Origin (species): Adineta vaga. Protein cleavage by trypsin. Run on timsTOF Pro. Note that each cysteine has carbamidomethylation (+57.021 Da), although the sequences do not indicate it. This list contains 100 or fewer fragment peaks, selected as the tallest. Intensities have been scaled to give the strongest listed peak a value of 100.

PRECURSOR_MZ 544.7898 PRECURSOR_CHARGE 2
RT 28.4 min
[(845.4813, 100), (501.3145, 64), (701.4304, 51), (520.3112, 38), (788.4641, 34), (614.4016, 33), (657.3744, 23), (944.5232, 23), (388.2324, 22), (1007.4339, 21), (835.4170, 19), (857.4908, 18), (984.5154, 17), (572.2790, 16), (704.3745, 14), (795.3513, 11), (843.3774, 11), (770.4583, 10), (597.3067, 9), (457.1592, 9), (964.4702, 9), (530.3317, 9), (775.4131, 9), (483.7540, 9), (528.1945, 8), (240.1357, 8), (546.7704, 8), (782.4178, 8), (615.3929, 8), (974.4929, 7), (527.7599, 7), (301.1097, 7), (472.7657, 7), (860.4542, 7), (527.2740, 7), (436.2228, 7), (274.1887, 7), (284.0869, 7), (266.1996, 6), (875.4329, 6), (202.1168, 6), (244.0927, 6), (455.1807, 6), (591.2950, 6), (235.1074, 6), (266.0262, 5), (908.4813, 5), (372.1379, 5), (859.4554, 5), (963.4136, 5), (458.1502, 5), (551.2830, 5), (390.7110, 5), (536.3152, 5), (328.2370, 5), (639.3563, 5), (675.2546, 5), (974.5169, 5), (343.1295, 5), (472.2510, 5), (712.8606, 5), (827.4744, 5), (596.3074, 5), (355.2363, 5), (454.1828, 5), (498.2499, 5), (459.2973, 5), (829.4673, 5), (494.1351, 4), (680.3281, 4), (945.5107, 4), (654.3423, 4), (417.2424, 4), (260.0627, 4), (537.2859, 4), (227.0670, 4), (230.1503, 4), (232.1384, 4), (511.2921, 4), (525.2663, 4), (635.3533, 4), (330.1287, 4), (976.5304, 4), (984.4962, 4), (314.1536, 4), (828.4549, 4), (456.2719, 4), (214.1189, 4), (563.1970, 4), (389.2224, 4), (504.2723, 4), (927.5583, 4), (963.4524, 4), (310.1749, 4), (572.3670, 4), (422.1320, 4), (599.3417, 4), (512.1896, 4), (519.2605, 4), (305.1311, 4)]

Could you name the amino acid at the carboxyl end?
R, arginine.

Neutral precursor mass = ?
1087.565 Da, found by subtracting 1.00728 from the m/z and multiplying the difference by 2.

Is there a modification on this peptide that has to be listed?
No, nothing to report.

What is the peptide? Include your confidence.
NEGSSIINVR
Certainty: high, 99%
Competing matches: none

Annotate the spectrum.
- 227.0670: b2-17
- 244.0927: b2
- 274.1887: y2
- 284.0869: b3-17
- 301.1097: b3
- 388.2324: y3
- 457.1592: b5-18
- 458.1502: b5-17
- 501.3145: y4
- 614.4016: y5
- 701.4304: y6
- 770.4583: y7-18
- 788.4641: y7
- 827.4744: y8-18
- 828.4549: y8-17
- 845.4813: y8
- 974.5169: y9

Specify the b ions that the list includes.
b2 and b3.

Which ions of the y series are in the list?
y2, y3, y4, y5, y6, y7, y8 and y9.

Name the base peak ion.
For m/z 845.4813, the assignment is y8: the last 8 residues (GSSIINVR), charge 1+.